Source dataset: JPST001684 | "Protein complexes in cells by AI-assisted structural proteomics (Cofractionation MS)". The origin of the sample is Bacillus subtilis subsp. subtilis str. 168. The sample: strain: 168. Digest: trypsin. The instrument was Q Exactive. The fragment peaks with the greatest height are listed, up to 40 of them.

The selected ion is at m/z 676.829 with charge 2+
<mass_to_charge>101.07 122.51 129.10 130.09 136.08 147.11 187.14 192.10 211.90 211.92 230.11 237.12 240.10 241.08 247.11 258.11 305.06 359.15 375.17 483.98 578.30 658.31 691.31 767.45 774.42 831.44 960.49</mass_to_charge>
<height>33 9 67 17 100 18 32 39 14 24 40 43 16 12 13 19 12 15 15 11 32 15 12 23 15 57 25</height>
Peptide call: YTQEGPVGLM[Oxidation]GGK
Reliability: fairly confident
Molecular formula: C58H93N15O20S; Matched intensity: 70%; Backbone bonds with an ion: 5 of 12; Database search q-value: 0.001; Protein match: FMN-dependent NADH:quinone oxidoreductase 1 (azoR1, O35022); Protein's organism: Bacillus subtilis; Measured neutral mass: 1351.643 Da
Marked peaks:
| m/z | ion |
|---|---|
| 101.07 | imm. Q |
| 129.10 | y1-H2O |
| 130.09 | y1-NH3 |
| 136.08 | imm. Y |
| 147.11 | y1 |
| 230.11 | internal TQ |
| 237.12 | a2 |
| 247.11 | b2-H2O |
| 258.11 | internal QE |
| 359.15 | internal TQE |
| 375.17 | b3-H2O |
| 578.30 | y6 |
| 774.42 | y8 |
| 831.44 | y9 |
| 960.49 | y10 |